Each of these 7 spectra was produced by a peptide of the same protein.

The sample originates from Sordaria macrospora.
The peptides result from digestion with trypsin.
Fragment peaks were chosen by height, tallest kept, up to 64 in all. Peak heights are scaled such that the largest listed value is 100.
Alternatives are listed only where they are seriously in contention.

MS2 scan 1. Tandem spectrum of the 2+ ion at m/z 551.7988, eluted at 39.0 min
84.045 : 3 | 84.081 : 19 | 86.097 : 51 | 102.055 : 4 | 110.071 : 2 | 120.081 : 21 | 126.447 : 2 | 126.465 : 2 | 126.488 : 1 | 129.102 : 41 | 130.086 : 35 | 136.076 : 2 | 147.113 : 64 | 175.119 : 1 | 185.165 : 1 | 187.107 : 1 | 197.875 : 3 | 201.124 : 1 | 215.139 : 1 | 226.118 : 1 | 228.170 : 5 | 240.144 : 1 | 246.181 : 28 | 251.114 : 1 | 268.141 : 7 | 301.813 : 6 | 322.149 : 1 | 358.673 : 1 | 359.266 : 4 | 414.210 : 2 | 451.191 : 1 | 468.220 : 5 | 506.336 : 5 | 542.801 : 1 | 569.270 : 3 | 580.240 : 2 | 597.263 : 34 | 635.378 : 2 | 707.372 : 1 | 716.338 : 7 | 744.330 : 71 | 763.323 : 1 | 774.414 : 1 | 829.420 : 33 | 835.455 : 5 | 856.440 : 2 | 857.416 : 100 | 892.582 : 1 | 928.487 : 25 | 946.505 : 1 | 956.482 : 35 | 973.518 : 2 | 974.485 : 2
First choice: [Gln->pyro-Glu]-QRAEEFLVK
Probability: 99%
Explained peaks:
m/z 147.11: y1
m/z 246.18: y2
m/z 359.27: y3
m/z 506.34: y4
m/z 635.38: y5
m/z 835.46: y7
m/z 268.14: b2
m/z 468.22: b4
m/z 597.26: b5
m/z 744.33: b6
m/z 857.42: b7
m/z 956.48: b8
m/z 129.10: y1-H2O
m/z 130.09: y1-NH3
m/z 228.17: y2-H2O
m/z 251.11: b2-NH3
m/z 322.15: b3-NH3
m/z 451.19: b4-NH3
m/z 580.24: b5-NH3
m/z 84.05: a1
m/z 240.14: a2
m/z 569.27: a5
m/z 716.34: a6
m/z 829.42: a7
m/z 928.49: a8
m/z 84.08: imm(K-NH3)
m/z 86.10: imm(L/I)
m/z 102.06: imm(E)
m/z 120.08: imm(F)

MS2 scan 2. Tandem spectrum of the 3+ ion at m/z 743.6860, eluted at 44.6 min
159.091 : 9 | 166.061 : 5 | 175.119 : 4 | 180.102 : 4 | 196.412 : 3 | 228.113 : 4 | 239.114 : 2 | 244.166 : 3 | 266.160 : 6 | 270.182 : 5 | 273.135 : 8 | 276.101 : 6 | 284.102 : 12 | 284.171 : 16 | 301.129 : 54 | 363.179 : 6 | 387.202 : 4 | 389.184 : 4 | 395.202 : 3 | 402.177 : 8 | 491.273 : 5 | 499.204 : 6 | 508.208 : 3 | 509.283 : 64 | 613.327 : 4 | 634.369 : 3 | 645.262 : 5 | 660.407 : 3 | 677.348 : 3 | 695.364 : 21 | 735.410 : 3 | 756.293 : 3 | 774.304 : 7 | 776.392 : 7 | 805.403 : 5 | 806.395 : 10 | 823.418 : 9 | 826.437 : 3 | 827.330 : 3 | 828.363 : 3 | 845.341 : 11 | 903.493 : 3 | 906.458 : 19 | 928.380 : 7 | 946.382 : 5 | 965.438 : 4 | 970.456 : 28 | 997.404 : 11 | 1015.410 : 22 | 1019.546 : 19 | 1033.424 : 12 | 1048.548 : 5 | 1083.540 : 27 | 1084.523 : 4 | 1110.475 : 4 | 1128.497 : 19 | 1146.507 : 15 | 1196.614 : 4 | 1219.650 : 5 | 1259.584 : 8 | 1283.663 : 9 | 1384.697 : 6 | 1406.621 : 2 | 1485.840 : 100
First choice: YHTGADEATSIIM[Oxidation]QWPQHK
Probability: 99%
Explained peaks:
m/z 284.17: y2
m/z 509.28: y4
m/z 695.36: y5
m/z 823.42: y6
m/z 970.46: y7
m/z 1083.54: y8
m/z 1196.61: y9
m/z 1283.66: y10
m/z 1384.70: y11
m/z 301.13: b2
m/z 402.18: b3
m/z 645.26: b6
m/z 774.30: b7
m/z 845.34: b8
m/z 946.38: b9
m/z 1033.42: b10
m/z 1146.51: b11
m/z 1259.58: b12
m/z 1406.62: b13
m/z 266.16: y2-H2O
m/z 395.20: y3-NH3
m/z 491.27: y4-H2O
m/z 806.40: y6-NH3
m/z 906.46: y7-CH4SO
m/z 1019.55: y8-CH4SO
m/z 1219.65: y10-CH4SO
m/z 756.29: b7-H2O
m/z 827.33: b8-H2O
m/z 928.38: b9-H2O
m/z 1015.41: b10-H2O
m/z 508.21: b10-H2O++
m/z 1128.50: b11-H2O
m/z 273.14: a2
m/z 239.11: int(HT)
m/z 276.10: int(M[Oxidation]Q)
m/z 363.18: int(PQH)
m/z 389.18: int(IM[Oxidation]Q)
m/z 159.09: imm(W)

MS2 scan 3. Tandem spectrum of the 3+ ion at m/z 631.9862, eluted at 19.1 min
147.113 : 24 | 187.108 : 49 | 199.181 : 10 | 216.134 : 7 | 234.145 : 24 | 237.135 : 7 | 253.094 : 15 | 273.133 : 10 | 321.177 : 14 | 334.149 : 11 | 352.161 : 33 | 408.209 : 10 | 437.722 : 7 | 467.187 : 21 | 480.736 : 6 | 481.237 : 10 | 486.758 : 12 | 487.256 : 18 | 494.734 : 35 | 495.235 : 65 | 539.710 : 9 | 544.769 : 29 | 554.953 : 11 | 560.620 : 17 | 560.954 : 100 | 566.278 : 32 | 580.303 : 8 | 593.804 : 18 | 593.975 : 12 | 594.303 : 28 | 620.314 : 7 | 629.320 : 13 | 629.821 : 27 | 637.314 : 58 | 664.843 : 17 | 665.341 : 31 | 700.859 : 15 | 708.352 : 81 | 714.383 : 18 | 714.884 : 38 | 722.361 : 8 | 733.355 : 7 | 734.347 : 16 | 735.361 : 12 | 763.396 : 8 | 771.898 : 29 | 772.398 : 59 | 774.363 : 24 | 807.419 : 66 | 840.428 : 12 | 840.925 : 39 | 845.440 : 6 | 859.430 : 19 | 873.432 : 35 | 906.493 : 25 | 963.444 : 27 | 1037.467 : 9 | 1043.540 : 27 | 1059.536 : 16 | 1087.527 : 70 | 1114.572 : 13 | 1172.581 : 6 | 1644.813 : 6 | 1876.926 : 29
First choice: DVHDVRHEVVAAASSSSK
Probability: 99%
Explained peaks:
m/z 147.11: y1
m/z 234.15: y2
m/z 321.18: y3
m/z 408.21: y4
m/z 566.28: y6
m/z 637.31: y7
m/z 708.35: y8
m/z 807.42: y9
m/z 906.49: y10
m/z 1172.58: y12
m/z 714.38: y14++
m/z 771.90: y15++
m/z 840.43: y16++
m/z 560.62: y16+++
m/z 352.16: b3
m/z 467.19: b4
m/z 722.36: b6
m/z 494.73: b8++
m/z 1087.53: b9
m/z 593.80: b10++
m/z 629.32: b11++
m/z 664.84: b12++
m/z 216.13: y2-H2O
m/z 334.15: b3-H2O
m/z 620.31: b11-H2O++
m/z 735.36: b14-NH3++
m/z 187.11: a2
m/z 1059.54: a9
m/z 237.14: int(VH)
m/z 253.09: int(HD)

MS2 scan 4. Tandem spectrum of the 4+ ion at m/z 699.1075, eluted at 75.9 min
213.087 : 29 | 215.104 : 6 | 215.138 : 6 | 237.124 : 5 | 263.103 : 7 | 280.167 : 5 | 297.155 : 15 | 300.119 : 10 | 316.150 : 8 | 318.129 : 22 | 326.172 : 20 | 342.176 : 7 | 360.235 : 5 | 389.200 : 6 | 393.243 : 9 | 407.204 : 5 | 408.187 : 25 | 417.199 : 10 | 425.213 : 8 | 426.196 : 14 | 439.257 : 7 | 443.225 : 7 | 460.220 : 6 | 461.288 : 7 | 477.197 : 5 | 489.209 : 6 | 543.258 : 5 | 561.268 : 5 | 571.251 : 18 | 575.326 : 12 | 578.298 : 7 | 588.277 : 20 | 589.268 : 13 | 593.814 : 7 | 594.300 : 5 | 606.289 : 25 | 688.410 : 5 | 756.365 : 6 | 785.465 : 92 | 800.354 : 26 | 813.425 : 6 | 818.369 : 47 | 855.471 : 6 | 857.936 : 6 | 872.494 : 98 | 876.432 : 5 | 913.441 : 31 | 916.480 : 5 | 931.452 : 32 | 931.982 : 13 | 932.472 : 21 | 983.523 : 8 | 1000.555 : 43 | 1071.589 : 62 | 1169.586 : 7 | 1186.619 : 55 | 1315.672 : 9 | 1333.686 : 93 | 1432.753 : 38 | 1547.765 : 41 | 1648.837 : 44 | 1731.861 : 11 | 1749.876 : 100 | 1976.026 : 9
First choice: QGGVTYPDLITTDVFDAQSPLNTGKR
Probability: 99%
Explained peaks:
m/z 360.24: y3
m/z 461.29: y4
m/z 575.33: y5
m/z 688.41: y6
m/z 785.47: y7
m/z 872.49: y8
m/z 1000.56: y9
m/z 1071.59: y10
m/z 1186.62: y11
m/z 593.81: y11++
m/z 1333.69: y12
m/z 1432.75: y13
m/z 1648.84: y15
m/z 1749.88: y16
m/z 931.98: y17++
m/z 1976.03: y18
m/z 342.18: b4
m/z 443.23: b5
m/z 606.29: b6
m/z 818.37: b8
m/z 931.45: b9
m/z 855.47: y8-NH3
m/z 983.52: y9-NH3
m/z 1169.59: y11-NH3
m/z 1315.67: y12-H2O
m/z 1731.86: y16-H2O
m/z 425.21: b5-H2O
m/z 426.20: b5-NH3
m/z 588.28: b6-H2O
m/z 589.27: b6-NH3
m/z 800.35: b8-H2O
m/z 913.44: b9-H2O
m/z 213.09: int(PD)
m/z 215.10: int(DV)
m/z 215.14: int(IT)
m/z 263.10: int(FD)
m/z 300.12: int(TTD-H2O)
m/z 316.15: int(TDV)
m/z 318.13: int(TTD)
m/z 326.17: int(PDL)
m/z 417.20: int(TTDV)
m/z 439.26: int(PDLI)
m/z 477.20: int(TYPD)

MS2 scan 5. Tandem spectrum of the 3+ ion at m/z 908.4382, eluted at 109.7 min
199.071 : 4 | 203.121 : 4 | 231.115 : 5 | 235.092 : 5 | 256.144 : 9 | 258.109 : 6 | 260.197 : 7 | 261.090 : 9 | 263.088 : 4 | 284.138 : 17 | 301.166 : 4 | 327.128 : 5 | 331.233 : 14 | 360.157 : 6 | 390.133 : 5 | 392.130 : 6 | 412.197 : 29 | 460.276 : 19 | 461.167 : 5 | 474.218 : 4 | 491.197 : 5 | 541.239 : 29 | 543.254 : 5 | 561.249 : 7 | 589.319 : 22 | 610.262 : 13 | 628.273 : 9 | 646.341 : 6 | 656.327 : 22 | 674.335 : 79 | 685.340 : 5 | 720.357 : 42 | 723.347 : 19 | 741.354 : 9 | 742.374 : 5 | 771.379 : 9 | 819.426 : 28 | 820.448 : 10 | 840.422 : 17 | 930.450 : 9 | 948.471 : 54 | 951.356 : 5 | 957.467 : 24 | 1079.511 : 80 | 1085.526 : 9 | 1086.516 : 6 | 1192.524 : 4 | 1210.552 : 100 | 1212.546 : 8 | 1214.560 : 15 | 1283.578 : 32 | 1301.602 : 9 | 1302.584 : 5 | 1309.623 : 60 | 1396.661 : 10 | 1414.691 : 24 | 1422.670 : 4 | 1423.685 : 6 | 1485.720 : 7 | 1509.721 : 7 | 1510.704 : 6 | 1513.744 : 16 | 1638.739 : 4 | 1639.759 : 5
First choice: KESESLPWQESLVMMEVMEEALK
Probability: 99%
Explained peaks:
m/z 260.20: y2
m/z 331.23: y3
m/z 460.28: y4
m/z 589.32: y5
m/z 720.36: y6
m/z 819.43: y7
m/z 948.47: y8
m/z 1079.51: y9
m/z 1210.55: y10
m/z 1309.62: y11
m/z 1509.72: y13
m/z 474.22: b4
m/z 561.25: b5
m/z 674.34: b6
m/z 771.38: b7
m/z 957.47: b8
m/z 1085.53: b9
m/z 1214.56: b10
m/z 1301.60: b11
m/z 1414.69: b12
m/z 1513.74: b13
m/z 930.45: y8-H2O
m/z 656.33: b6-H2O
m/z 1283.58: b11-H2O
m/z 1396.66: b12-H2O
m/z 646.34: a6
m/z 203.12: int(VM-CO)
m/z 231.12: int(VM)
m/z 235.09: int(MM-CO)
m/z 256.14: int(PW-CO)
m/z 258.11: int(QE)
m/z 261.09: int(ME)
m/z 263.09: int(MM)
m/z 284.14: int(PW)
m/z 360.16: int(MEV)
m/z 390.13: int(MEE)
m/z 392.13: int(MME)
m/z 412.20: int(PWQ)
m/z 461.17: int(MEEA)
m/z 491.20: int(VMME)
m/z 541.24: int(PWQE)
m/z 628.27: int(PWQES)
m/z 741.35: int(PWQESL)

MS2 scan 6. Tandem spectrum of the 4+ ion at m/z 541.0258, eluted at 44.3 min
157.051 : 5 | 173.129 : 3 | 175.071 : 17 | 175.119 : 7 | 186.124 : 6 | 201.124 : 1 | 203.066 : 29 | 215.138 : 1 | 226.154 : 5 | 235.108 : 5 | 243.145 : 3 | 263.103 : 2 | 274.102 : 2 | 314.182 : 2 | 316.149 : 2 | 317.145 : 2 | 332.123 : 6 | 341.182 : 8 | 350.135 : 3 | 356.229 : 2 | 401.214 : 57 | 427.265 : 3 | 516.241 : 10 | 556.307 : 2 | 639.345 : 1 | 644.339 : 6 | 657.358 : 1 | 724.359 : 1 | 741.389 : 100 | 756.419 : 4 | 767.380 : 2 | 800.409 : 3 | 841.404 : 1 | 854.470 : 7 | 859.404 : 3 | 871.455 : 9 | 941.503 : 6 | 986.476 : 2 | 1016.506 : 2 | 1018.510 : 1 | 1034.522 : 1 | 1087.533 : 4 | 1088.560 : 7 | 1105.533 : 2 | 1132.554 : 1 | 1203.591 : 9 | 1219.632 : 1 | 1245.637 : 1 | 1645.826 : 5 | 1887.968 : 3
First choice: SDAGGKIETVDFSIPKDPER
Probability: 99%
Explained peaks:
m/z 175.12: y1
m/z 401.21: y3
m/z 644.34: y5
m/z 741.39: y6
m/z 854.47: y7
m/z 941.50: y8
m/z 1088.56: y9
m/z 1203.59: y10
m/z 1887.97: y17
m/z 203.07: b2
m/z 274.10: b3
m/z 516.24: b6
m/z 859.40: b9
m/z 1645.83: b16
m/z 724.36: y6-NH3
m/z 841.40: b9-H2O
m/z 175.07: a2
m/z 173.13: int(TV-CO)
m/z 186.12: int(GK)
m/z 201.12: int(TV)
m/z 226.15: int(PK)
m/z 235.11: int(FS)
m/z 243.15: int(GGK)
m/z 263.10: int(DF)
m/z 314.18: int(AGGK)
m/z 316.15: int(TVD)
m/z 332.12: int(DFS-H2O)
m/z 341.18: int(PKD)
m/z 350.14: int(DFS)
m/z 356.23: int(GGKI)

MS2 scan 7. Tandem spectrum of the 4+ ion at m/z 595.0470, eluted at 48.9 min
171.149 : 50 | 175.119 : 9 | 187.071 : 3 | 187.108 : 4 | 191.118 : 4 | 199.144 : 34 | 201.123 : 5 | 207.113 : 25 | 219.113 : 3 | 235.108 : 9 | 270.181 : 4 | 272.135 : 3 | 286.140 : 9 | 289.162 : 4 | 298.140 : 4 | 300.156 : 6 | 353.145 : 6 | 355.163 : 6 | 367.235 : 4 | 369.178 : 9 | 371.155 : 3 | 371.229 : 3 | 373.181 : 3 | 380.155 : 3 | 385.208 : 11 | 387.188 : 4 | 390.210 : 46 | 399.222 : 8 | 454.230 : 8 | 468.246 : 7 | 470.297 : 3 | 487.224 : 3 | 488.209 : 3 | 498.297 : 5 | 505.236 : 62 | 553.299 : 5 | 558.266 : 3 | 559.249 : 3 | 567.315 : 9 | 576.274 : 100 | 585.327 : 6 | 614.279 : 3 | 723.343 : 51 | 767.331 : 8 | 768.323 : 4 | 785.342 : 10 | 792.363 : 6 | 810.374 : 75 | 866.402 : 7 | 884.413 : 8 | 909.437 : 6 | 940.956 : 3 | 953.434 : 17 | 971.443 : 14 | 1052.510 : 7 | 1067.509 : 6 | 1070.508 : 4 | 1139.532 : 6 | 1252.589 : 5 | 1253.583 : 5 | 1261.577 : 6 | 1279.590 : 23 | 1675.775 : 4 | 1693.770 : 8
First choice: VVADLSVGNDKPDGTVSFADTNR
Probability: 99%
Explained peaks:
m/z 175.12: y1
m/z 289.16: y2
m/z 390.21: y3
m/z 505.24: y4
m/z 576.27: y5
m/z 723.34: y6
m/z 810.37: y7
m/z 909.44: y8
m/z 1067.51: y10
m/z 1279.59: y12
m/z 1693.77: y16
m/z 199.14: b2
m/z 270.18: b3
m/z 385.21: b4
m/z 498.30: b5
m/z 585.33: b6
m/z 272.14: y2-NH3
m/z 373.18: y3-NH3
m/z 487.22: y4-H2O
m/z 488.21: y4-NH3
m/z 558.27: y5-H2O
m/z 559.25: y5-NH3
m/z 792.36: y7-H2O
m/z 1261.58: y12-H2O
m/z 1675.78: y16-H2O
m/z 567.32: b6-H2O
m/z 171.15: a2
m/z 470.30: a5
m/z 187.07: int(AD)
m/z 187.11: int(SV)
m/z 191.12: int(FA-CO)
m/z 201.12: int(LS)
m/z 207.11: int(SF-CO)
m/z 219.11: int(FA)
m/z 235.11: int(SF)
m/z 286.14: int(VAD)
m/z 300.16: int(ADL)
m/z 371.16: int(PDGT)
m/z 387.19: int(ADLS)
m/z 399.22: int(VADL)

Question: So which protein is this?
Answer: D-xylose 1-dehydrogenase (NADP(+), D-xylono-1,5-lactone-forming) (SMACR_02411, A0A8S8ZI70).

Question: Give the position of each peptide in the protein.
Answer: DVHDVRHEVVAAASSSSK (36-53), QRAEEFLVK (54-62), VVADLSVGNDKPDGTVSFADTNR (167-189), YHTGADEATSIIMQWPQHK (234-252), SDAGGKIETVDFSIPKDPER (303-322), KESESLPWQESLVMMEVMEEALK (344-366), QGGVTYPDLITTDVFDAQSPLNTGKR (367-392).

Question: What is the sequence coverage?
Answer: 138 of 392 amino acid residues (35%).